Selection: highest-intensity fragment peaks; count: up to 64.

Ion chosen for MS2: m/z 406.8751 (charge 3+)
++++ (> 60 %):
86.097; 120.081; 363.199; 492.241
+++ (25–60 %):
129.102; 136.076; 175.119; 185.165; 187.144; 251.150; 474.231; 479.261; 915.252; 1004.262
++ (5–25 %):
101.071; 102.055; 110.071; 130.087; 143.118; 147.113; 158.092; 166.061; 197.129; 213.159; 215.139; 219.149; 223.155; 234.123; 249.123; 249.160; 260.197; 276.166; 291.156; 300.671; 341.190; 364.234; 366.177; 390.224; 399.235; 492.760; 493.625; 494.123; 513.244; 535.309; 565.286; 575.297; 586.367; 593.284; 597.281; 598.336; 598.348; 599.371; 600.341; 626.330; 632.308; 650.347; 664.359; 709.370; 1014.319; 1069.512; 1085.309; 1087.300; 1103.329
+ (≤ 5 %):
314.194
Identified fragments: 175.119 (y1 +R), 276.166 (y2 +T), 363.199 (y3 +S), 492.241 (y4 +E), 593.284 (y5 +T), 251.150 (b2 +LH), 364.234 (b3 +L), 479.261 (b4 +D), 626.330 (b5 +F), 158.092 (y1-NH3), 474.231 (y4-H2O), 709.370 (b6-H2O), 223.155 (a2), 598.336 (a5), 249.123 (internal-FT), 366.177 (internal-HLD), 513.244 (internal-HLDF), 86.097 (immonium L/I), 102.055 (immonium E), 110.071 (immonium H), 120.081 (immonium F)
First choice: LHLDFTESTR, probability 99%
Mods: none
Formula: C53H83N15O18
Calculated mass: 1217.6041 Da
Precursor mass error: -0.5 ppm
Explained intensity: 53%
Bonds covered: 8 of 9
Source protein: CBS domain-containing protein CBSCBSPB3 (CBSCBSPB3, Q9LF97)
Position in protein: 497-506
Precursor neutral mass: 1217.603 Da
Residues the ladder does not order: L1-H2

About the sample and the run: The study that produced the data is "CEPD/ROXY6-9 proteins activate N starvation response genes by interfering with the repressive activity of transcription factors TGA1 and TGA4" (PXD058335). Sample species: Arabidopsis thaliana. Sample details: strain: Col-0; material: root; treatment: biotin 150 µM, 1 h; extract: streptavidin pull-down of biotinylated proteins. The proteins were cleaved with trypsin. Acquisition was done on Q Exactive HF. Fragment m/z values are singly charged equivalents where a charge could be assigned, and as recorded otherwise.